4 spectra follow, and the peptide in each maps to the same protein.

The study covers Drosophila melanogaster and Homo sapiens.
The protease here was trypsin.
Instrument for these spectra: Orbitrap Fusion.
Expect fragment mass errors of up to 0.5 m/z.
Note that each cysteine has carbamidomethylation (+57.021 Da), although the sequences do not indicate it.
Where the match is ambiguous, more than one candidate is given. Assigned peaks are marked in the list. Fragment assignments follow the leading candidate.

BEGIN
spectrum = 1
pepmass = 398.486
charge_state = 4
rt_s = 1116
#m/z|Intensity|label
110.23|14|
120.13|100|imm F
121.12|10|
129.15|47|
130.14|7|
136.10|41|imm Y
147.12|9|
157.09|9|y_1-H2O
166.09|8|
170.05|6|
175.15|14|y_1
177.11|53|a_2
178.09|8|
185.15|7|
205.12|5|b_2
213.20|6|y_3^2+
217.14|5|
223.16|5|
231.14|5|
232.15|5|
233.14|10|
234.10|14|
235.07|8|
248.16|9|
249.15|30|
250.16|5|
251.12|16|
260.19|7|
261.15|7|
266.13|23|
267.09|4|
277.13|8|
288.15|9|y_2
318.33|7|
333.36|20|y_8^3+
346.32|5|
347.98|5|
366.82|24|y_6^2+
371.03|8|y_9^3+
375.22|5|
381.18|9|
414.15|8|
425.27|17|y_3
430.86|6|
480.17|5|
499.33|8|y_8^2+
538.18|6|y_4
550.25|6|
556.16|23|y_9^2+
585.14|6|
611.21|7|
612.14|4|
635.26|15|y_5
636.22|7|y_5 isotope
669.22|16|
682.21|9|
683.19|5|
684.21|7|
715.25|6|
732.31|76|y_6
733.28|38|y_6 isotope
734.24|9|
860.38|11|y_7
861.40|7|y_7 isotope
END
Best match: GFIYIHKPPLHIR, very high

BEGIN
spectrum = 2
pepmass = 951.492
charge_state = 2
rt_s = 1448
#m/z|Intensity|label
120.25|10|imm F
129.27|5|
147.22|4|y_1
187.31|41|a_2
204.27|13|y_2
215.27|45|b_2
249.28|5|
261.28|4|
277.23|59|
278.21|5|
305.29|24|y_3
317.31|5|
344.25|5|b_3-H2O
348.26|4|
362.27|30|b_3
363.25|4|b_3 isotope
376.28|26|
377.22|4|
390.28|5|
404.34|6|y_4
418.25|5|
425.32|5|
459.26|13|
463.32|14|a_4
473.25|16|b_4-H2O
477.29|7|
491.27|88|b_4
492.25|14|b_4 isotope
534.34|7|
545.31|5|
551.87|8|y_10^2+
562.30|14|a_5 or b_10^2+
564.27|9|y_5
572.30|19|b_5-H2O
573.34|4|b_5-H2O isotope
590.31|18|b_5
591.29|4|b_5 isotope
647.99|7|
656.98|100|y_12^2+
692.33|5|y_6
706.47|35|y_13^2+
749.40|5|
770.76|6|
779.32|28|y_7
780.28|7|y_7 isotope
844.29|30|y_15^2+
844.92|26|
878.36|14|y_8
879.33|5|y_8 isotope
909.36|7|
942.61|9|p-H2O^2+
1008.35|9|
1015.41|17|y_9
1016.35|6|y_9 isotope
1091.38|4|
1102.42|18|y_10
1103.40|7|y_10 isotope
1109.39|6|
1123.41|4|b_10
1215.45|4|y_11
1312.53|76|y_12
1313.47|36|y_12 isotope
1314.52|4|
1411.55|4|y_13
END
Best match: TIFEVPLSHVSQCVTGK, very high

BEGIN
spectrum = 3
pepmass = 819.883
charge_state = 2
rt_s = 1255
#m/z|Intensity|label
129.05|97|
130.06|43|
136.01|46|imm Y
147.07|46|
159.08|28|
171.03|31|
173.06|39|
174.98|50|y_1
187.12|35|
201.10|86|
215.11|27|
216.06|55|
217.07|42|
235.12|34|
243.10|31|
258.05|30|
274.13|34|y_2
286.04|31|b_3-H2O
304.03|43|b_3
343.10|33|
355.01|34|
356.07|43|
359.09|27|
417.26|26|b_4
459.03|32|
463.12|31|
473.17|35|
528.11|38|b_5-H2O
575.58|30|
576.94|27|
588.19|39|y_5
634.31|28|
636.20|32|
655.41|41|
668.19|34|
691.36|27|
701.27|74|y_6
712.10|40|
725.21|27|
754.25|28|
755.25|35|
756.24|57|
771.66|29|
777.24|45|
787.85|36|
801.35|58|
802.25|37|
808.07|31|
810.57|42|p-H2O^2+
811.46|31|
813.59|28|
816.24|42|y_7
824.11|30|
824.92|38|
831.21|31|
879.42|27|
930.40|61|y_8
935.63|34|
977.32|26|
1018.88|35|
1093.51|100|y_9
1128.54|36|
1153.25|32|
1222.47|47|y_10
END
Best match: TDSLEYNDINAEVR, very high

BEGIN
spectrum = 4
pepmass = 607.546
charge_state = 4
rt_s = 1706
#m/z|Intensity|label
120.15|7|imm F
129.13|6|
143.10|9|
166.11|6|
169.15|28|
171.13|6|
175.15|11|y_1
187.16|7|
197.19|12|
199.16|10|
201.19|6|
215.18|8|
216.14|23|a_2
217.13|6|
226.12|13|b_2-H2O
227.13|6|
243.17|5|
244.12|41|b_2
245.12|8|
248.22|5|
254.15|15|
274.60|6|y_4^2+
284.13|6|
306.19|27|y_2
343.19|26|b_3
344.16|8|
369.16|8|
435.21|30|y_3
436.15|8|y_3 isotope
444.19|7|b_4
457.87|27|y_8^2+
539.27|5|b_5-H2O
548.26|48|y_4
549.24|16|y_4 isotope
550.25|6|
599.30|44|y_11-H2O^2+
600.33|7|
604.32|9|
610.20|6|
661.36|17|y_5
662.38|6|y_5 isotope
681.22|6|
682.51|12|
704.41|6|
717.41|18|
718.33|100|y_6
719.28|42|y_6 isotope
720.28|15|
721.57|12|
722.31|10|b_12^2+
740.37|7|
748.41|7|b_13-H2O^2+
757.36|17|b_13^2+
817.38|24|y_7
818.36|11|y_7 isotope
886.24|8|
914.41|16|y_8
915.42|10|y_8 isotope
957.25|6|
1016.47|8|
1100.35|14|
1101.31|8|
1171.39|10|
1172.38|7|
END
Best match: NEVTLEFHQNDDAPVGLLEMR, very high

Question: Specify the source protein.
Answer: FACT complex subunit Ssrp1 (Ssrp, Q05344, Drosophila melanogaster).

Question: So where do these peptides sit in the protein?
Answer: TDSLEYNDINAEVR (2-15), TIFEVPLSHVSQCVTGK (127-143), NEVTLEFHQNDDAPVGLLEMR (144-164), GFIYIHKPPLHIR (358-370).

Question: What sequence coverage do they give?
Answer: The protein has 723 residues and they cover 65 of them (9%).